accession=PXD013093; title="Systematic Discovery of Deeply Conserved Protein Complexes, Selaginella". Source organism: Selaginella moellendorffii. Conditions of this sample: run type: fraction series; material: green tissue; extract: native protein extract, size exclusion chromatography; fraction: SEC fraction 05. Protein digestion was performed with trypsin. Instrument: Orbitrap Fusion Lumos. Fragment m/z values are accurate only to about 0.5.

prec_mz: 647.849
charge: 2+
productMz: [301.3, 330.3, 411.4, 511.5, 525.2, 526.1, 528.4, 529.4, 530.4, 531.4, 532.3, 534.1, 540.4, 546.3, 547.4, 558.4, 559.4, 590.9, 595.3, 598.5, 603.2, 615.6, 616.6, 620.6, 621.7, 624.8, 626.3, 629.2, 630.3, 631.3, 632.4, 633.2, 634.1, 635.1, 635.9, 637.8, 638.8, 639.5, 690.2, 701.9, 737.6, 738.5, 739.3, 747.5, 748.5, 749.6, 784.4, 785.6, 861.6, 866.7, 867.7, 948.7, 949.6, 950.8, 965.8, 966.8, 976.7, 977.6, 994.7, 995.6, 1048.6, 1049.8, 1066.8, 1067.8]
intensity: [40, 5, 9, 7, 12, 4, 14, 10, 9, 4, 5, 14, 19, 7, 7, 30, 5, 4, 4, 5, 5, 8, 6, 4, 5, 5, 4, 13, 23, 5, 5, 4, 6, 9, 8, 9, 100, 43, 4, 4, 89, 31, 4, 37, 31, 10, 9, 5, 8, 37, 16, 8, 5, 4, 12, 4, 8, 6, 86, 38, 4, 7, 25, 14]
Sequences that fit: {"VETVEPEPIPGK": "high"}
Elemental formula: C58H95N13O20
Monoisotopic mass: 1293.6816 Da
Share of listed intensity explained: 65%
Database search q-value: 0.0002
Observed mass: 1293.683 Da
Marked peaks:
301.3: y3+
511.5: y5+
737.6: y7+
866.7: y8+
965.8: y9+
1066.8: y10+
534.1: y10++
598.5: y11++
330.3: b3+
558.4: b5+
784.4: b7+
994.7: b9+
948.7: y9-NH3+
1048.6: y10-H2O+
1049.8: y10-NH3+
411.4: b4-H2O+
540.4: b5-H2O+
976.7: b9-H2O+
638.8: precursor-H2O++
559.4: b5+ isotope
738.5: y7+ isotope
785.6: b7+ isotope
867.7: y8+ isotope
949.6: y9-NH3+ isotope
966.8: y9+ isotope
977.6: b9-H2O+ isotope
995.6: b9+ isotope
1067.8: y10+ isotope